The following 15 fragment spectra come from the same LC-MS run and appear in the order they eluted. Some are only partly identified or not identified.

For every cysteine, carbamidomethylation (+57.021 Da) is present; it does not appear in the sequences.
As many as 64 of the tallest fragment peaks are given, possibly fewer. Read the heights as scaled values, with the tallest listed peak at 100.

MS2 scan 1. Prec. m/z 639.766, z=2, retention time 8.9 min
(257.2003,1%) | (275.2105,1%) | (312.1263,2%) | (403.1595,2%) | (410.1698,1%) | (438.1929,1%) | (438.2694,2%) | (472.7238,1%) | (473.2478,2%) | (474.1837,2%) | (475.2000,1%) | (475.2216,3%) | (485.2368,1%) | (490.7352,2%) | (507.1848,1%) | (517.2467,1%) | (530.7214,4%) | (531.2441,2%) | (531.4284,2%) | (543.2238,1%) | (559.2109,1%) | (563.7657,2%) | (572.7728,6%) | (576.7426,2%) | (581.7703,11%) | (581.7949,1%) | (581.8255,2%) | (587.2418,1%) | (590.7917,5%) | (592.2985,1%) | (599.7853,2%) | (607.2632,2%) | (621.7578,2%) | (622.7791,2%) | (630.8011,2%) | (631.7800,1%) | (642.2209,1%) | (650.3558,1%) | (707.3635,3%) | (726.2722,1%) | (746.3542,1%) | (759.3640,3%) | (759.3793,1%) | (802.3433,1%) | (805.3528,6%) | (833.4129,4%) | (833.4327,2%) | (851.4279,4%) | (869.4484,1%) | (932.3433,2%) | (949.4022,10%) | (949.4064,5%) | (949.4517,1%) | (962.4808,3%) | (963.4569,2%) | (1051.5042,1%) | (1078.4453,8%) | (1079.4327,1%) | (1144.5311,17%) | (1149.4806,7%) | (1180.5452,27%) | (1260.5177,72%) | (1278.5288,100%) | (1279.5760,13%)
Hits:
* EAEGSS[Phospho]AEYKK, 90%
Protein's organism: Homo sapiens
Order taken from the database: G4-S5, S6-E8
Explained peaks: 1278.5288 (prec+), 949.4022 (y8+), 1078.4453 (y9+), 1149.4806 (y10+), 805.3528 (y6+), 851.4279 (y8-H3PO4+), 530.7214 (y9-H2O++), 707.3635 (y6-H3PO4+), 474.1837 (b5+), 490.7352 (y9-H3PO4++), 438.2694 (y3+), 475.2000 (y8++), 1051.5042 (y10-H3PO4+), 275.2105 (y2+)

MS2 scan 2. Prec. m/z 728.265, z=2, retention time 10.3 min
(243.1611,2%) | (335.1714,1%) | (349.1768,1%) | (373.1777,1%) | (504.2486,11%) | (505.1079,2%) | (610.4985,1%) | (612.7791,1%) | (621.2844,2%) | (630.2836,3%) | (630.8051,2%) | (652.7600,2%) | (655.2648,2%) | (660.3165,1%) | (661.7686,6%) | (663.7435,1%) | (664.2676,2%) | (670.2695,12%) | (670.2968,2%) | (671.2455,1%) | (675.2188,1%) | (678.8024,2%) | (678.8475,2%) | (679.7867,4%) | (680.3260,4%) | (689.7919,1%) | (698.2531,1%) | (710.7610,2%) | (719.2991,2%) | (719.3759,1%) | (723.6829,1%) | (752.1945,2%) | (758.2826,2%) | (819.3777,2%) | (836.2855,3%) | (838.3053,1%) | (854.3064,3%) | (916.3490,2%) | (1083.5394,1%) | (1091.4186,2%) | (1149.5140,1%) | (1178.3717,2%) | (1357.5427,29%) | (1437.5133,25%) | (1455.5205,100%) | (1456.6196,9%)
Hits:
* ERSS[Phospho]SASS[Phospho]PEMK, 60%
* ERS[Phospho]SSASS[Phospho]PEMK, 20%
The peaks do not settle the modification site.
Protein's organism: Homo sapiens
Explained peaks (best match): 1455.5205 (prec+), 504.2486 (y4+), 854.3064 (b8-H3PO4+), 916.3490 (y8+), 1178.3717 (b10+), 758.2826 (y6+), 373.1777 (b3+), 663.7435 (y11++), 698.2531 (b6+), 671.2455 (y5+)

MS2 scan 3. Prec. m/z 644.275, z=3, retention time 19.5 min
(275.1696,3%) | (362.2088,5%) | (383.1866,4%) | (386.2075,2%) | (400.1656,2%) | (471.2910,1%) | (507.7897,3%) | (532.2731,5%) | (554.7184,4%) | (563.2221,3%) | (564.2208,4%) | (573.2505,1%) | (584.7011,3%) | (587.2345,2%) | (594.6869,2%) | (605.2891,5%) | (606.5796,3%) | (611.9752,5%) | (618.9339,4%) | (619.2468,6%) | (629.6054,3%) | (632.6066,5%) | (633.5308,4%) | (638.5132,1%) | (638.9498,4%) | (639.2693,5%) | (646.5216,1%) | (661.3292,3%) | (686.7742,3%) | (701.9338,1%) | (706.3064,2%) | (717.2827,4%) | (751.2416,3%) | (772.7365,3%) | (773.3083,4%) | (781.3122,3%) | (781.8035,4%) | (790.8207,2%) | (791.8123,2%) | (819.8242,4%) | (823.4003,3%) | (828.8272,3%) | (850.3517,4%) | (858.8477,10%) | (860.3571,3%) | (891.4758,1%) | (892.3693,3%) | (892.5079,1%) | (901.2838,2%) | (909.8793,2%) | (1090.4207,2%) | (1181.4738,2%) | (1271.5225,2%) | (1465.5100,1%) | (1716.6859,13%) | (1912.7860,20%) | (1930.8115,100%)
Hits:
* LTHFDHY[Phospho]NQYEQQK, 90%
Protein's organism: Homo sapiens
Order taken from the database: H3-N8, Q9-Y10, E11-Q12, Q13-K14
Explained peaks: 1930.8115 (prec+), 1716.6859 (y12+), 858.8477 (y12++), 532.2731 (y4+), 554.7184 (b8++), 781.8035 (y11-NH3++), 819.8242 (b12-H2O++), 275.1696 (y2+), 823.4003 (y6+), 828.8272 (b12++), 781.3122 (y11-H2O++), 606.5796 (y13+++), 386.2075 (y3-NH3+), 1090.4207 (b8-H2O+)

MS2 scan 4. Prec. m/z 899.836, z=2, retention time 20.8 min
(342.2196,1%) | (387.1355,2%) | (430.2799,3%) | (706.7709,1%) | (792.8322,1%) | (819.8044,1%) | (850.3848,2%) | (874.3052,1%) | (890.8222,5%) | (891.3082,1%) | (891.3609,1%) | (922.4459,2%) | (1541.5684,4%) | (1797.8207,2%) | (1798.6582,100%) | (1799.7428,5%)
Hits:
* CPECSY[Phospho]SCSSAAALR, 70%
* CPECS[Phospho]YSCSSAAALR, 20%
The peaks do not settle the modification site.
Protein's organism: Homo sapiens
Explained peaks (best match): 1798.6582 (prec+), 890.8222 (prec-H2O++), 1541.5684 (y13+), 430.2799 (y4+), 387.1355 (b3+), 922.4459 (y9+), 891.3082 (prec-NH3++), 342.2196 (y3-NH3+), 706.7709 (y12++)

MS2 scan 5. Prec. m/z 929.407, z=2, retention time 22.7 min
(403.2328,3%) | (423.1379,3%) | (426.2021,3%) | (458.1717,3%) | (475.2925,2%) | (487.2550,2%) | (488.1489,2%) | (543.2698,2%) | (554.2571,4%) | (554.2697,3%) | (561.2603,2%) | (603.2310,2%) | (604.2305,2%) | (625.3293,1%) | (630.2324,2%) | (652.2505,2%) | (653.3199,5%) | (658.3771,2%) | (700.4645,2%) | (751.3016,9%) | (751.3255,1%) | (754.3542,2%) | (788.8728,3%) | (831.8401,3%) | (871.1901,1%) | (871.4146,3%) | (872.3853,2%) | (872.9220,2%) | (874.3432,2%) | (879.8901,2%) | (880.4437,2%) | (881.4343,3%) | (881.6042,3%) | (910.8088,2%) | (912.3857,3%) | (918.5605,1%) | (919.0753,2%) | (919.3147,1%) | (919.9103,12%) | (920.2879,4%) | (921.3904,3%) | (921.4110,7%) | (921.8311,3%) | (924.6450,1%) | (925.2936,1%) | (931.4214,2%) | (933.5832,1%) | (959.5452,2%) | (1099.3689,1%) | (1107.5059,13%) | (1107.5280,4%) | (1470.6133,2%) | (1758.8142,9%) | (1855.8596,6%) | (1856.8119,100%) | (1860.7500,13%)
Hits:
* S[Phospho]PASTQVPCSSTTAEVR, 35%
* SPAST[Phospho]QVPCSSTTAEVR, 15%
* SPAS[Phospho]TQVPCSSTTAEVR, 5%
The peaks do not settle the modification site.
Explained peaks (best match): 1107.5059 (y10+), 751.3016 (b7+), 653.3199 (b7-H3PO4+), 554.2571 (y10++), 426.2021 (b5-H3PO4+), 788.8728 (y15-NH3++), 403.2328 (y3+)

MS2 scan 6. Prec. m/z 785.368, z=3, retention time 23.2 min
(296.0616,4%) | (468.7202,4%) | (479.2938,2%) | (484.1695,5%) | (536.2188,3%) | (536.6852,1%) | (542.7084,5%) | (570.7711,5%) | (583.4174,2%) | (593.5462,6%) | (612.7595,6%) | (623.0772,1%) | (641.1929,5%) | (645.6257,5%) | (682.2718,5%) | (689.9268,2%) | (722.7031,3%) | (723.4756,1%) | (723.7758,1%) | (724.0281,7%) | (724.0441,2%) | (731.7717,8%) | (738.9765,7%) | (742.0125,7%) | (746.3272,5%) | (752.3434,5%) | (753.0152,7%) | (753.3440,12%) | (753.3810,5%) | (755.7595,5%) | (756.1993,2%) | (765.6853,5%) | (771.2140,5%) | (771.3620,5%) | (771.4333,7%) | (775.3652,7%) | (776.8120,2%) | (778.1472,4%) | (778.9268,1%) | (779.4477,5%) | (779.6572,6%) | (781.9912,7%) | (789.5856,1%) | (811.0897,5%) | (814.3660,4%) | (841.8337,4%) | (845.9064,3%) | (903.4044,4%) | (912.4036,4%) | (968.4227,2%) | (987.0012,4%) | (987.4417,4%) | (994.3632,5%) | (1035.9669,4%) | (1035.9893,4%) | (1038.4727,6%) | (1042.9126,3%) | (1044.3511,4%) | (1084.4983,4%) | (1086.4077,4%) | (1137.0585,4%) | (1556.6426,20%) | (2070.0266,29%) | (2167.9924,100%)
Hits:
* VSPPPAPS[Phospho]PPKAPDTNKEDDSK, 80%
Explained peaks: 2167.9924 (y20+), 2070.0266 (y20-H3PO4+), 752.3434 (y21+++), 771.3620 (y14++), 987.0012 (y19-H3PO4++), 987.4417 (y18++), 468.7202 (y8++), 903.4044 (y16++), 1035.9669 (y19++), 1084.4983 (y20++)

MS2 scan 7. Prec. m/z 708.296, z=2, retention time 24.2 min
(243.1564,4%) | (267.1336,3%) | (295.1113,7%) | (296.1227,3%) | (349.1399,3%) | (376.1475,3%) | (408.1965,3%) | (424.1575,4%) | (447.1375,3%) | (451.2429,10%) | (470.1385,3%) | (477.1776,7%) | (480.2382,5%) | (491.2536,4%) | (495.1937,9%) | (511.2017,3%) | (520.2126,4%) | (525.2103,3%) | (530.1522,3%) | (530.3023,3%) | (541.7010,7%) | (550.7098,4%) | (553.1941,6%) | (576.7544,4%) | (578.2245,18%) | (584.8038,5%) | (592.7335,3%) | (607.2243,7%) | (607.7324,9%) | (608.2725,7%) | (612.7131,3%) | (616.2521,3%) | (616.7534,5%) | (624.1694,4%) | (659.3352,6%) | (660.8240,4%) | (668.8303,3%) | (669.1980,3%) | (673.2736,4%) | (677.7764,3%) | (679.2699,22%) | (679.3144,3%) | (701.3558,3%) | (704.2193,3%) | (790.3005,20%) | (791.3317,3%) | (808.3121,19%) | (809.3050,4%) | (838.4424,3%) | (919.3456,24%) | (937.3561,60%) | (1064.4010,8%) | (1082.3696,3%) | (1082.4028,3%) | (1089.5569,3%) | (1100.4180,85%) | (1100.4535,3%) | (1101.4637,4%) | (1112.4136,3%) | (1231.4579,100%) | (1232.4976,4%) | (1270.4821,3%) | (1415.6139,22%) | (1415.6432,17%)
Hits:
* AIMYEETTY[Phospho]SK, 99%
Protein's organism: Homo sapiens
Order taken from the database: A1-I2, Y9-K11
Explained peaks: 1231.4579 (y9+), 1100.4180 (y8+), 937.3561 (y7+), 919.3456 (y7-H2O+), 679.2699 (y5+), 790.3005 (y6-H2O+), 808.3121 (y6+), 578.2245 (y4+), 477.1776 (y3+), 608.2725 (b5+), 607.2243 (y9-H2O++), 295.1113 (internal MY), 553.1941 (internal MYEE), 550.7098 (y8++), 1082.4028 (y8-H2O+), 408.1965 (internal IMY)

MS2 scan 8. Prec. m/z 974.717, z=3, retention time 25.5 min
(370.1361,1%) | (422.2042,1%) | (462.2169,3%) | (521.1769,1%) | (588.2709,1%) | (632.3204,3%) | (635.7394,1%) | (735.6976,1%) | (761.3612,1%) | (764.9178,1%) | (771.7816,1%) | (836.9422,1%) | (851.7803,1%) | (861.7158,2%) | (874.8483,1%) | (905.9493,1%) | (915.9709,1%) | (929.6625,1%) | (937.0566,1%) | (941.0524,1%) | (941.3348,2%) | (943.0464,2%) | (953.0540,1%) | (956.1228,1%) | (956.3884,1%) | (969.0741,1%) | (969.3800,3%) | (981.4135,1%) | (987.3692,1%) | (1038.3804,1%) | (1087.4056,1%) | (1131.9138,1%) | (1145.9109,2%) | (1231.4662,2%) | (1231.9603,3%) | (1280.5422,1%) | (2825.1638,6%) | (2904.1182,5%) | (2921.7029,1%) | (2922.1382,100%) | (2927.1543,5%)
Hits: unknown

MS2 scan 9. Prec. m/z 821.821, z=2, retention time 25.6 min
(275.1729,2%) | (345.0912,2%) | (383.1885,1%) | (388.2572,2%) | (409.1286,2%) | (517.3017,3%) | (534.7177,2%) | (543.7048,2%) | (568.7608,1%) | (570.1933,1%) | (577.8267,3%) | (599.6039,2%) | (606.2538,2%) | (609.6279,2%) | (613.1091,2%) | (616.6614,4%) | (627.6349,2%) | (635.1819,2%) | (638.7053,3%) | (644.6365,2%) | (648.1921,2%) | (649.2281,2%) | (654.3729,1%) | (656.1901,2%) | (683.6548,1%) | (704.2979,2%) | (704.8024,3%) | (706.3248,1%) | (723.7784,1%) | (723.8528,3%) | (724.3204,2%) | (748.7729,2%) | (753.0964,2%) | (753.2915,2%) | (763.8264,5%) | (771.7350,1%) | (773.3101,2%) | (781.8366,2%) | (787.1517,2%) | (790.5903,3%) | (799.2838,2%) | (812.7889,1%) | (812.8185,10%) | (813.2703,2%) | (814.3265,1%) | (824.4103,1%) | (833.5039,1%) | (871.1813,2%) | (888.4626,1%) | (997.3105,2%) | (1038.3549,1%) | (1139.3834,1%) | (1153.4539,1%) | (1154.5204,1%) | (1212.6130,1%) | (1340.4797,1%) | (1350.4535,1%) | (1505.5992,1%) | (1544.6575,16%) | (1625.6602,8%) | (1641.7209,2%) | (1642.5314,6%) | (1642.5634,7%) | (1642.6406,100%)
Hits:
* HPAS[Phospho]DS[Phospho]EIEELQK, 90%
Protein's organism: Homo sapiens
Order taken from the database: P2-S6, E7-I8
Explained peaks: 1642.6406 (prec+), 812.8185 (prec-H2O++), 517.3017 (y4+), 388.2572 (y3+), 275.1729 (y2+), 748.7729 (b12++), 753.2915 (y12++), 997.3105 (b8+), 1505.5992 (y12+), 1350.4535 (b11-H2O+), 888.4626 (y7+)

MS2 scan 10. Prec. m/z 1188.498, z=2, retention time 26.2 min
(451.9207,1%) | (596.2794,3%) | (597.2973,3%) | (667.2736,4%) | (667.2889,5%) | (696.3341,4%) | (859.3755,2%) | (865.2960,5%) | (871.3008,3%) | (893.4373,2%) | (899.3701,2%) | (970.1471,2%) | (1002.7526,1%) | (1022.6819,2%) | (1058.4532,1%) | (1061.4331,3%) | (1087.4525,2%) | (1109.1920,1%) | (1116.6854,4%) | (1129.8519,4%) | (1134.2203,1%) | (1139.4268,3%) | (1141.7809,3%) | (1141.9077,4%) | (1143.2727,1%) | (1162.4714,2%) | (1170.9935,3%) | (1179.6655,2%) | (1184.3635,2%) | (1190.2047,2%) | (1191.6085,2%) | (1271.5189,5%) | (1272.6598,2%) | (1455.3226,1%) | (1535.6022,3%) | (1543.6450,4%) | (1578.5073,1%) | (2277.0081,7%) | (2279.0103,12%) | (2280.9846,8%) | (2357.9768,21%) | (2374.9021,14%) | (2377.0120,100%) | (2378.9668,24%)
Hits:
* QQTQQVQS[Phospho]PVDSATMS[Phospho]PVER, 55%
Explained peaks: 1271.5189 (y11+), 667.2736 (y5+), 696.3341 (b6-NH3+), 1535.6022 (y13+), 596.2794 (b5-H2O+), 1087.4525 (b9-H2O+), 899.3701 (y7+)

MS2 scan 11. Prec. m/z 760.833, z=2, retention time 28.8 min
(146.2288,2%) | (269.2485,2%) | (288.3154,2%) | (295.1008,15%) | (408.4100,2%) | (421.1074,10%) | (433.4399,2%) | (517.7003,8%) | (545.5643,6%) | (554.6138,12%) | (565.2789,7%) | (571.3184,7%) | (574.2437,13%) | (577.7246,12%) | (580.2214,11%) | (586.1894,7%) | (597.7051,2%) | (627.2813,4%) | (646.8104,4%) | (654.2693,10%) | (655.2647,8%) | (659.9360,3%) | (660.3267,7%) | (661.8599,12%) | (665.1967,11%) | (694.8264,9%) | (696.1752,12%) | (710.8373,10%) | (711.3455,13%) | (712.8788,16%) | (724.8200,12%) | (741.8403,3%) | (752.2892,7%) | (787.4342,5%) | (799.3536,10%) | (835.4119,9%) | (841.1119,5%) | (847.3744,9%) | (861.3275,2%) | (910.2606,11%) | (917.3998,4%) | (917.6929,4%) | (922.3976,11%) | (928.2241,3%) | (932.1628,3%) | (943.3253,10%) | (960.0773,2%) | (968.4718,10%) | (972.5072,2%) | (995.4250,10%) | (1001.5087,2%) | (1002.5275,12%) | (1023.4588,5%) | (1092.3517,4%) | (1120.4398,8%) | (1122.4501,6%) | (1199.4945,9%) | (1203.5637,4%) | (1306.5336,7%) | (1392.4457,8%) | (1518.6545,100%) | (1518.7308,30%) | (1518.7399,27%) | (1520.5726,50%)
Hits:
* LTSVS[Phospho]SSVDFDQR, 50%
* LTSVSS[Phospho]SVDFDQR, 25%
* LTSVSSS[Phospho]VDFDQR, 10%
The peaks do not settle the modification site.
Protein's organism: Homo sapiens
Explained peaks (best match): 655.2647 (b6+), 1120.4398 (y9+), 1306.5336 (y11+), 565.2789 (y4+)

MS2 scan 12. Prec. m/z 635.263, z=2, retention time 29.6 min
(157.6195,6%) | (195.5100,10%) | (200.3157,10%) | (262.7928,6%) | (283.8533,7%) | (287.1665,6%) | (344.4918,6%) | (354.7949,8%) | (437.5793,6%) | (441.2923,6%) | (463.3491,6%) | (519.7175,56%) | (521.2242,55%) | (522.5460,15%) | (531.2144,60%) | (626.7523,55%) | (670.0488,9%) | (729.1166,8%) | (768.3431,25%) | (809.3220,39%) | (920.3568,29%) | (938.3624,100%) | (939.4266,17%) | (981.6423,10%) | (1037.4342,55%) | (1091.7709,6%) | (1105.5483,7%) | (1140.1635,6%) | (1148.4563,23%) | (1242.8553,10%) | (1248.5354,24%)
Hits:
* MTVEY[Phospho]VYER, 50%
* MTVEYVY[Phospho]ER, 40%
The peaks do not settle the modification site.
Protein's organism: Homo sapiens
Explained peaks (best match): 938.3624 (y6+), 626.7523 (prec-NH3++), 1037.4342 (y7+), 809.3220 (y5+), 920.3568 (y6-H2O+)

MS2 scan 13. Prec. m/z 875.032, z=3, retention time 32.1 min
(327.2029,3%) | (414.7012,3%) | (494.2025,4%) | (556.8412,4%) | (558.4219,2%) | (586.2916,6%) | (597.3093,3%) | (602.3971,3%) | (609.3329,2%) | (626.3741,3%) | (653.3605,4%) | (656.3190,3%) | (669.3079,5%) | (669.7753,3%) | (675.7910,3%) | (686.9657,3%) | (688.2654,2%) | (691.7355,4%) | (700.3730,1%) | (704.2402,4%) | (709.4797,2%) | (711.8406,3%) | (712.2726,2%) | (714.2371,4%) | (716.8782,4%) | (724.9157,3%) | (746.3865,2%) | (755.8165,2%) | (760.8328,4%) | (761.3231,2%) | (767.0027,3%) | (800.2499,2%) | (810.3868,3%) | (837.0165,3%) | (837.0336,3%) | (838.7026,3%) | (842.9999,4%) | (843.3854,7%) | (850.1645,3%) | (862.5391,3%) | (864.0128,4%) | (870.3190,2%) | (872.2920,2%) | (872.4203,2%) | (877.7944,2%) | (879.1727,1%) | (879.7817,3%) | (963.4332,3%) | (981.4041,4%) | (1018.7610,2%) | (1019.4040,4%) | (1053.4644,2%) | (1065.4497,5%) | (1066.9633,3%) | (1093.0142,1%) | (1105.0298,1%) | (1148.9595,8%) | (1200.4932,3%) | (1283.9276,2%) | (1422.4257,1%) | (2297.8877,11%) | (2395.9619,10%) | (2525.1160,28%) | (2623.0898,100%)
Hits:
* NLVS[Phospho]PAYCTQES[Phospho]REEIPGGEAR, 65%
* NLVS[Phospho]PAY[Phospho]CTQESREEIPGGEAR, 20%
The peaks do not settle the modification site.
Protein's organism: Homo sapiens
Explained peaks (best match): 2623.0898 (prec+), 2395.9619 (y20+), 1148.9595 (y19++), 586.2916 (y6+), 1065.4497 (y18++), 494.2025 (b4+), 981.4041 (y16++), 1019.4040 (b16++), 656.3190 (y12-H3PO4++), 327.2029 (b3+), 837.0165 (y21+++)

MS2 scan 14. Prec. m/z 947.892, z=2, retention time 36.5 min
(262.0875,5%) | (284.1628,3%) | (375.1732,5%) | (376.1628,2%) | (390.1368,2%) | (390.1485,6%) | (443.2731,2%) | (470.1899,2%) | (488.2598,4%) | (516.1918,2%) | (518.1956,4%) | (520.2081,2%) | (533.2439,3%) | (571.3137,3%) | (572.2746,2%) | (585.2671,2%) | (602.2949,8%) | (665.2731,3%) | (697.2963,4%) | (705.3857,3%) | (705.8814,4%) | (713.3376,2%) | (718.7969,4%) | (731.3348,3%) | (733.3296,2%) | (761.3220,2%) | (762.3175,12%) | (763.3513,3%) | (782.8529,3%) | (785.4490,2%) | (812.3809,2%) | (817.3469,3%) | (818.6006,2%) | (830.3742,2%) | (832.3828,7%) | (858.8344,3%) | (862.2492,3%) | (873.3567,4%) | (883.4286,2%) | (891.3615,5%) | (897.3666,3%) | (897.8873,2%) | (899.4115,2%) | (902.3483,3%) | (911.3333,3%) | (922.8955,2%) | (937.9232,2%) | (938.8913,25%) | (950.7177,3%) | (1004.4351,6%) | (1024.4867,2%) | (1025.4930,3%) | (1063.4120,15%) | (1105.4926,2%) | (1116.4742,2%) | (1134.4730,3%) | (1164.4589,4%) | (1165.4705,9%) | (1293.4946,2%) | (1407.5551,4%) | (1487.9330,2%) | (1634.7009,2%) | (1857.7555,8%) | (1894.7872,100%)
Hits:
* TCLLNETGDEPFQY[Phospho]K, 90%
Protein's organism: Homo sapiens
Order taken from the database: G8-D9, Y14-K15
Explained peaks: 1894.7872 (prec+), 938.8913 (prec-H2O++), 1063.4120 (y8+), 762.3175 (y5+), 602.2949 (b5+), 832.3828 (b7+), 1004.4351 (b9+), 262.0875 (b2+), 375.1732 (b3+), 891.3615 (y6+), 1164.4589 (y9+), 873.3567 (y6-H2O+), 488.2598 (b4+), 1407.5551 (y11+), 518.1956 (y3+), 731.3348 (b6+), 817.3469 (y13++), 897.3666 (y14++), 665.2731 (y4+), 390.1368 (y2+), 585.2671 (b5-NH3+), 1293.4946 (y10+), 713.3376 (b6-H2O+)

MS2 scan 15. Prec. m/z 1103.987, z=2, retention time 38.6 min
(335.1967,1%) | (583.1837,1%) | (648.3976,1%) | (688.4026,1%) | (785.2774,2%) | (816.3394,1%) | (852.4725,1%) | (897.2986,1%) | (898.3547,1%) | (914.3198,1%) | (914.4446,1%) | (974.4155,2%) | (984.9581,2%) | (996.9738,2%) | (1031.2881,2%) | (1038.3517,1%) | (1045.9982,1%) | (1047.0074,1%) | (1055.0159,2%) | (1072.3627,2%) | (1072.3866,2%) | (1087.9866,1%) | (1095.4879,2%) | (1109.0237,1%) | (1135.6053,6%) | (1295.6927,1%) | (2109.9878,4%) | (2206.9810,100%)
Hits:
* AAS[Phospho]ADSTTEGTPADGFTVLSTK, 40%
* AASADS[Phospho]TTEGTPADGFTVLSTK, 40%
The peaks do not settle the modification site.
Explained peaks (best match): 2206.9810 (prec+), 1135.6053 (y11+), 1095.4879 (prec-NH3++), 1072.3866 (b11+), 974.4155 (b11-H3PO4+), 785.2774 (b8+), 1055.0159 (prec-H3PO4++), 914.3198 (b9+), 816.3394 (b9-H3PO4+), 583.1837 (b6+), 335.1967 (y3+), 648.3976 (y6+)

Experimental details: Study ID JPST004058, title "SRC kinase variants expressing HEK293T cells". Sample: Homo sapiens. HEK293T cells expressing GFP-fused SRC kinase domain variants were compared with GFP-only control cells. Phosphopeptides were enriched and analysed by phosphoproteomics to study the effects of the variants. Recorded for this sample: strain: HEK293T; material: cell lysate; extract: TiO2 phosphopeptide enrichment. The protease used was trypsin.